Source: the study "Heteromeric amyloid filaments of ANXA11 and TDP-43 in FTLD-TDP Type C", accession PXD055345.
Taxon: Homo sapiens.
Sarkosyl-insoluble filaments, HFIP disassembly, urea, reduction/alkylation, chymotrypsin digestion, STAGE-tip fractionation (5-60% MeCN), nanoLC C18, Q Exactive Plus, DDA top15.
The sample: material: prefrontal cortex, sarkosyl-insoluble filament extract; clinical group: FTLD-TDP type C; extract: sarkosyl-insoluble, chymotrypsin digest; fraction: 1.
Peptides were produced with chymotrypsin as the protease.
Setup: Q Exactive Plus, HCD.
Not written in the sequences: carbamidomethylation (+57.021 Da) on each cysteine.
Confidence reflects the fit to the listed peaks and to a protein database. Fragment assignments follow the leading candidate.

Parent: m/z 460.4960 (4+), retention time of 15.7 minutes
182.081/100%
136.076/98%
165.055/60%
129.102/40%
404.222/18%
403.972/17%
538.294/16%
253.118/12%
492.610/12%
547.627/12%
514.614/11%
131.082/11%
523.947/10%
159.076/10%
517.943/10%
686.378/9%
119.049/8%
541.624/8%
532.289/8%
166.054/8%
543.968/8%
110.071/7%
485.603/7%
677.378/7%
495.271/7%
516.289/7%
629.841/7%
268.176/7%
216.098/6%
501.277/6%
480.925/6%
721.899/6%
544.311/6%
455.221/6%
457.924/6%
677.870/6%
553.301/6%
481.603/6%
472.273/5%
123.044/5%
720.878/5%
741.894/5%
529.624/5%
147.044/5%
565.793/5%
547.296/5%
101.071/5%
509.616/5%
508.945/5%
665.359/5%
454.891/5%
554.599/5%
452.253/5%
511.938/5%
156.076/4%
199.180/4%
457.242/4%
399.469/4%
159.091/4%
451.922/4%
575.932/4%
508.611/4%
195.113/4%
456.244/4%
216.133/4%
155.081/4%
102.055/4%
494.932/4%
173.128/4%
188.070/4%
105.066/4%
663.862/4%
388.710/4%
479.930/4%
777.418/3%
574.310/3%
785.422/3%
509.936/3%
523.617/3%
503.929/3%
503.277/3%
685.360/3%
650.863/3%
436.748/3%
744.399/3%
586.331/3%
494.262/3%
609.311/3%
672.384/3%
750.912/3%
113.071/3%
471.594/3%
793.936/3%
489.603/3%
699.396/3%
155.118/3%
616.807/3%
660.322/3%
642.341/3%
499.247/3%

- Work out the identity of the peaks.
  imm. Q (101.071), imm. E (102.055), a(2)+ (131.082), imm. Y (136.076), b(2)+ (159.076), y(1)+ (182.081), y(2)+ (253.118), b(8)++ (436.748), b(12)+++ (457.924), b(9)++ (501.277), b(14)+++ (529.624), b(15)+++ (553.301), b(10)++ (565.793), b(11)++ (629.841), b(12)-H2O++ (677.378), b(12)-NH3++ (677.870), b(12)++ (686.378), b(7)+ (744.399), b(14)-NH3++ (785.422), b(14)++ (793.936)

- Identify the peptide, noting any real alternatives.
  ASKARTEKEEKLSQAY - 0.99

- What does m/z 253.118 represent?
  m/z 253.118, ion y(2)+, the last 2 residues (AY), charge 1+.

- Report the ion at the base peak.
  The signal at m/z 182.081 is annotated y(1)+: the last residue (Y), charge 1+.

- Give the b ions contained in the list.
  b2, b7, b8, b9, b10, b11, b12, b14 and b15.

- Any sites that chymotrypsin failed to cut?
  Uncut after L12; total 1.